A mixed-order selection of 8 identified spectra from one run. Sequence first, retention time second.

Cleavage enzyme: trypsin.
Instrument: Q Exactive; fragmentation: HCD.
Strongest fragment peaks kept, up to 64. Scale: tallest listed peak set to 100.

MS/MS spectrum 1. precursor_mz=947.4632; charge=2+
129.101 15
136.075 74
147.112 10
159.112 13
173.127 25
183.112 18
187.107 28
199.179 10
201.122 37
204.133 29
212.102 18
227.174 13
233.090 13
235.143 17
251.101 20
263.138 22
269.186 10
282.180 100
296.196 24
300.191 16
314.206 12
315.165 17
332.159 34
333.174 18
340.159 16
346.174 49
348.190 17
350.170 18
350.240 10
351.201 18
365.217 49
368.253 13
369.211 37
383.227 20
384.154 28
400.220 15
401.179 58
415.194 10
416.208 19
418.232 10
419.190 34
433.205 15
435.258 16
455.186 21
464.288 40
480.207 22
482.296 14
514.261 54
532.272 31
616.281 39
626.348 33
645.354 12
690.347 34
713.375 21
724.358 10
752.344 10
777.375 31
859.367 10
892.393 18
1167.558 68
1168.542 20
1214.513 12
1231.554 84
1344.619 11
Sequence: LSVYSLPNQDSPLM(ox)EGK (confidence 0.99)
Fragment assignments:
129.101	y1-H2O
136.075	immonium Y
147.112	y1
173.127	a2
183.112	b2-H2O
187.107	y2-NH3
201.122	b2
204.133	y2
282.180	b3-H2O
300.191	b3
315.165	y3-H2O
332.159	int SVY-H2O
333.174	y3
340.159	int PNQ
350.170	int SVY
416.208	y4-CH4SO
455.186	int PNQD
480.207	y4
532.272	b5-H2O
616.281	y11^2+
626.348	y6-CH4SO
645.354	b6-H2O
690.347	y6
713.375	y7-CH4SO
777.375	y7
892.393	y8
1167.558	y11-CH4SO
1231.554	y11
RT (min): 92.1

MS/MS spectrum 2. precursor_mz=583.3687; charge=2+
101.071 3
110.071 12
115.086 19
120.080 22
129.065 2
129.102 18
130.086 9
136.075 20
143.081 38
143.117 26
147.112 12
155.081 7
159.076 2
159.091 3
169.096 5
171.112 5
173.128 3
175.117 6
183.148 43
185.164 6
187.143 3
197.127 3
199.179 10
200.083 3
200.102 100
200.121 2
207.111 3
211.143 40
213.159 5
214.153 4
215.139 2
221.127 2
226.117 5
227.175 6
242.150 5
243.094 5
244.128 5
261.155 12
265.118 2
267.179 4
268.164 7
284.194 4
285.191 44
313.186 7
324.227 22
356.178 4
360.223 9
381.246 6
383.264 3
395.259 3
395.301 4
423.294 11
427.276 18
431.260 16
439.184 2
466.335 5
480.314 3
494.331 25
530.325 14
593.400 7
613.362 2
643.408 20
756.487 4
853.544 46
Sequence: AAGLPIIVAVNK (confidence 0.99)
Fragment assignments:
101.071	int AG-CO
115.086	a2
129.065	int AG
129.102	y1-H2O
130.086	y1-NH3
143.081	b2
143.117	int GL-CO
147.112	y1
171.112	int GL
183.148	int LP-CO
185.164	int IV-CO
199.179	int II-CO
200.102	b3
211.143	int LP
213.159	int IV
227.175	int II
242.150	int AGL
244.128	y2-NH3
261.155	y2
268.164	int GLP
284.194	int IVA
285.191	a4
313.186	b4
324.227	int LPI
360.223	y3
381.246	int GLPI
383.264	int IVAV
423.294	int PIIV
427.276	y8^2+
431.260	y4
494.331	int PIIVA
530.325	y5
593.400	int PIIVAV
643.408	y6
756.487	y7
853.544	y8
RT (min): 95.1

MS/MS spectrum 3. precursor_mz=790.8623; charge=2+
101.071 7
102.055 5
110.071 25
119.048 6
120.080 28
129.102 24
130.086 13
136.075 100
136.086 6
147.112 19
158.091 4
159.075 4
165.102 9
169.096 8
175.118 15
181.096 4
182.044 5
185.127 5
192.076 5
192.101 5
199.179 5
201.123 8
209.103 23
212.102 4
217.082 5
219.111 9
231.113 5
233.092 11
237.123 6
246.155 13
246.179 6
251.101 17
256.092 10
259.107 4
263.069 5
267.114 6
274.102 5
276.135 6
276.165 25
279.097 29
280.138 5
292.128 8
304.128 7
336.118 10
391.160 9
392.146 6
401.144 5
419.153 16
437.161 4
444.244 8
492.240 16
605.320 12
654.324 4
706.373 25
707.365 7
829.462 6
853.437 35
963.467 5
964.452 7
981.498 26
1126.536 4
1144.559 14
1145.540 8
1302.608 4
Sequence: YDGTYQFTLSETR (confidence 0.99)
Fragment assignments:
101.071	immonium Q
102.055	immonium E
120.080	immonium F
136.075	immonium Y
158.091	y1-NH3
159.075	int GT
175.118	y1
201.123	int LS
217.082	int SE
251.101	a2
256.092	int DGT-H2O
274.102	int DGT
276.135	int QF
276.165	y2
279.097	b2
292.128	int YQ
336.118	b3
419.153	b4-H2O
437.161	b4
492.240	y4
605.320	y5
706.373	y6
853.437	y7
981.498	y8
1126.536	y9-H2O
1144.559	y9
RT (min): 88.3

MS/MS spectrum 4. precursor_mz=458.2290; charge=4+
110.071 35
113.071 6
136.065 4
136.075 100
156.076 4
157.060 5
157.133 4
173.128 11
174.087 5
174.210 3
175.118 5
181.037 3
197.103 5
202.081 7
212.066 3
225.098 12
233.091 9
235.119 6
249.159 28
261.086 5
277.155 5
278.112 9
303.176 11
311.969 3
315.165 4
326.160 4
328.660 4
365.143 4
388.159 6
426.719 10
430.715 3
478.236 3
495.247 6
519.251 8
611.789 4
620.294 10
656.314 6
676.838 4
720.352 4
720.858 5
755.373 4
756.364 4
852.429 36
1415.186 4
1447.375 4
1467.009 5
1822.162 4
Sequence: LYNSLYSHPVHSEQR (confidence 0.99)
Fragment assignments:
110.071	immonium H
136.075	immonium Y
174.087	int NS-CO
175.118	y1
197.103	int SH-CO
202.081	int NS
225.098	int SH
235.119	int HP
249.159	a2
277.155	b2
278.112	int YN
303.176	y2
315.165	int NSL
328.660	y5^2+
365.143	int YNS
388.159	int YSH
426.719	y7^2+
478.236	b4
495.247	y8^2+
519.251	y4
611.789	y10-NH3^2+
620.294	y10^2+
656.314	y5
676.838	y11^2+
720.352	y12^2+
720.858	y12^2+ 13C
755.373	y6
852.429	y7
RT (min): 39.3

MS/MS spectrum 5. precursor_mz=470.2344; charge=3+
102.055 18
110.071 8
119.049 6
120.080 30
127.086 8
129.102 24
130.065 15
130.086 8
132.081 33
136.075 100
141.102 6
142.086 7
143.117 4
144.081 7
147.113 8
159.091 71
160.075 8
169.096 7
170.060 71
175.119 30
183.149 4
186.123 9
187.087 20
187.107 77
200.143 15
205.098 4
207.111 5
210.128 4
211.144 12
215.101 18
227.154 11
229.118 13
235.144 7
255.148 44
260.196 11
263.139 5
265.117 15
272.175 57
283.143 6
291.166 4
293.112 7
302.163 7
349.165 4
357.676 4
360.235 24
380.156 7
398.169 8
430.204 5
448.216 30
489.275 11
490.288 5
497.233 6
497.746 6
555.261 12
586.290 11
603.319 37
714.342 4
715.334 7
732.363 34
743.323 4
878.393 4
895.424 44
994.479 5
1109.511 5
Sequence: WIDVYENEGKR (confidence 0.99)
Fragment assignments:
102.055	immonium E
136.075	immonium Y
159.091	immonium W
175.119	y1
186.123	int GK
187.107	int DV-CO
215.101	int DV
229.118	int ID
235.144	int VY-CO
263.139	int VY
265.117	int YE-CO
272.175	a2
293.112	int YE
302.163	y5^2+
357.676	y6-H2O^2+
360.235	y3
448.216	y7^2+
489.275	y4
497.746	y8^2+
555.261	y9^2+
586.290	y5-NH3
603.319	y5
714.342	y6-H2O
715.334	y6-NH3
732.363	y6
878.393	y7-NH3
895.424	y7
994.479	y8
1109.511	y9
RT (min): 61.1

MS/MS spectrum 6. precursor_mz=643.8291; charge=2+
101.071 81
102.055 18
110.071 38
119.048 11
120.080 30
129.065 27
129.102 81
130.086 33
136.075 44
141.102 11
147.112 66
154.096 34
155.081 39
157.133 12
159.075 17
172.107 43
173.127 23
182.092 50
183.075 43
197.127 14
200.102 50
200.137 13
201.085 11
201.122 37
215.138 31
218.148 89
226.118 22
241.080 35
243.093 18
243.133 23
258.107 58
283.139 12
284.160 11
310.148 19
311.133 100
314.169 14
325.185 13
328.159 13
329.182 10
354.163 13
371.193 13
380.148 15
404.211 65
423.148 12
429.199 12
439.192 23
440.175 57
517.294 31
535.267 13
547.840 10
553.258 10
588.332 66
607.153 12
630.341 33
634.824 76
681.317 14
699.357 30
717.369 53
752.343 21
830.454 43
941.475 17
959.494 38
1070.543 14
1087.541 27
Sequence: QAQELEALGEAK (confidence 0.99)
Fragment assignments:
101.071	a1
102.055	immonium E
129.102	y1-H2O
130.086	y1-NH3
147.112	y1
172.107	a2
182.092	b2-H2O
183.075	b2-NH3
200.102	b2
200.137	y2-H2O
201.085	int EA
201.122	y2-NH3
215.138	int EL-CO
218.148	y2
243.133	int EL
258.107	int QE
310.148	b3-H2O
311.133	b3-NH3
314.169	int LEA
328.159	b3
329.182	y3-H2O
371.193	int QEL
404.211	y4
439.192	b4-H2O
440.175	b4-NH3
517.294	y5
553.258	b5-NH3
588.332	y6
634.824	prec-H2O^2+
681.317	b6-H2O
699.357	y7-H2O
717.369	y7
752.343	b7-H2O
830.454	y8
959.494	y9
RT (min): 58.3

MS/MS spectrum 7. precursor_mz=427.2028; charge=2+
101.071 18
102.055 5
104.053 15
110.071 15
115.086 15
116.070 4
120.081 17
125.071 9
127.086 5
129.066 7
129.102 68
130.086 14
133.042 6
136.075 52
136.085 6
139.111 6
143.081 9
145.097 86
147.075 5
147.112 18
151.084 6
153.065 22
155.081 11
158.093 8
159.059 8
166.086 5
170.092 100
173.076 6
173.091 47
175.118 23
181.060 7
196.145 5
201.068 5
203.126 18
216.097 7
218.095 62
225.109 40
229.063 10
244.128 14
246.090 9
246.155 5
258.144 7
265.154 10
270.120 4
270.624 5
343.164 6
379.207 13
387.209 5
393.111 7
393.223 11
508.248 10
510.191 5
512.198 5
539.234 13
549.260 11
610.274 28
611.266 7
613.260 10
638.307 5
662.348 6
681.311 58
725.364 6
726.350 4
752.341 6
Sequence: TAAAC(cam)GFR (confidence 0.99)
Fragment assignments:
120.081	immonium F
133.042	immonium C(cam)
145.097	a2
155.081	b2-H2O
158.093	y1-NH3
173.091	b2
175.118	y1
244.128	b3
270.120	y4^2+
379.207	y3
539.234	y4
610.274	y5
681.311	y6
752.341	y7
RT (min): 18.9

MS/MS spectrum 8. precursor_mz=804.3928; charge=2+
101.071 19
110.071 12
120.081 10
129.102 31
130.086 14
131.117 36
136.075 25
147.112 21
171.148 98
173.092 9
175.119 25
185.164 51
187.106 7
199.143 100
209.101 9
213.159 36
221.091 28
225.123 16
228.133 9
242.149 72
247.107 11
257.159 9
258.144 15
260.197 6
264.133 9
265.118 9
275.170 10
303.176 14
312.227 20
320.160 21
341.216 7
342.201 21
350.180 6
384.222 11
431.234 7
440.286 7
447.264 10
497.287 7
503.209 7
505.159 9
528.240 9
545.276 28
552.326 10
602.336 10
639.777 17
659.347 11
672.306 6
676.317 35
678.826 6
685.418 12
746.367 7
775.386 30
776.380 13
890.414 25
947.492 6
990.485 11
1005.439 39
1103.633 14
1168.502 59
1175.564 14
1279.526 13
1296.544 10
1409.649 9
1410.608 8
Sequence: VVLQYDDVMNQQR (confidence 0.99)
Fragment assignments:
101.071	immonium Q
136.075	immonium Y
171.148	a2
175.119	y1
185.164	int VL-CO
199.143	b2
213.159	int VL
242.149	int LQ
303.176	y2
312.227	b3
341.216	int VLQ
431.234	y3
440.286	b4
545.276	y4
639.777	y10-H2O^2+
676.317	y5
775.386	y6
890.414	y7
1005.439	y8
1168.502	y9
1279.526	y10-NH3
1409.649	y11
RT (min): 83.0